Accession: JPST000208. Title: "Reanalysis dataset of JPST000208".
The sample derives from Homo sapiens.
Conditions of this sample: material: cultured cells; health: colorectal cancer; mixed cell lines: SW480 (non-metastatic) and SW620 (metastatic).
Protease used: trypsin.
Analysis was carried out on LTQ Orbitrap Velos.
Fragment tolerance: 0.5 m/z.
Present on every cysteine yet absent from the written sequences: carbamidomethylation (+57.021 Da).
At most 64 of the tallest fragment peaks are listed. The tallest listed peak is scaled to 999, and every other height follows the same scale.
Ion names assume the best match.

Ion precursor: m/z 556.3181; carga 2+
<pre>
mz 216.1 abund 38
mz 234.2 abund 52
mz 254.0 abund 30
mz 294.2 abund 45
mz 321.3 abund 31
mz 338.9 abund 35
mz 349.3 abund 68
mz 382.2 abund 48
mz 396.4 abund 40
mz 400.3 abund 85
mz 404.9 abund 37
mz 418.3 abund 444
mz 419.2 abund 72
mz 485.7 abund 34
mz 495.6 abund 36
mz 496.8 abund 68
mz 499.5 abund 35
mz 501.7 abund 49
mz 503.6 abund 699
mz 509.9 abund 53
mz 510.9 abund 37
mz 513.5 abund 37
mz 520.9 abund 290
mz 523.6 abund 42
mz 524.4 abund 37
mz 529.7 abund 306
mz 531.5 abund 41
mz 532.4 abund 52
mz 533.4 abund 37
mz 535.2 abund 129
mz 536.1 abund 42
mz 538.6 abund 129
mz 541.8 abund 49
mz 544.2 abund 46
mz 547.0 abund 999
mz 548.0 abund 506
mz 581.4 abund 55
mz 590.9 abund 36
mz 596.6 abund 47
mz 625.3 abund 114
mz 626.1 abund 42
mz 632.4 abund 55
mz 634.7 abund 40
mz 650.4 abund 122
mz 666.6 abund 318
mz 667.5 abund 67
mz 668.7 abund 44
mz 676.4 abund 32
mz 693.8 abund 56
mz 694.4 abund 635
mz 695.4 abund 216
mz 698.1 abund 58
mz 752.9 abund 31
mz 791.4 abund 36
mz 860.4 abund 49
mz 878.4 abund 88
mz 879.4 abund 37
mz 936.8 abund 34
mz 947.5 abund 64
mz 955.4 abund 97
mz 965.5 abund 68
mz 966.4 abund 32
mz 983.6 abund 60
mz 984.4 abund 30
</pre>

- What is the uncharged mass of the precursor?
  1110.622 Da, obtained as 2 × (m/z − 1.00728).

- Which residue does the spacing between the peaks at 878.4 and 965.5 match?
  With a residue mass of 87.0, serine (S) matches the gap of 87.1.

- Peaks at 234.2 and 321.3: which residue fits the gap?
  Delta = 87.1; match: serine (S) (residue mass 87.0).

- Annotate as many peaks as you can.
  234.2 [y2] | 294.2 [b2] | 321.3 [y3] | 400.3 [y4-H2O] | 418.3 [y4] | 419.2 [y4 isotope] | 547.0 [p-H2O^2+] | 581.4 [b5] | 632.4 [y6] | 676.4 [b6-H2O] | 694.4 [b6] | 695.4 [b6 isotope] | 791.4 [b7] | 860.4 [b8-H2O] | 878.4 [b8] | 879.4 [b8 isotope] | 947.5 [b9-H2O] | 955.4 [y9] | 965.5 [b9] | 966.4 [b9 isotope]

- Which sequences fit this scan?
  RHSVTLPSSK, near certain, 99%

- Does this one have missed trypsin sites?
  Cleavage was missed after R1, for a total of 1.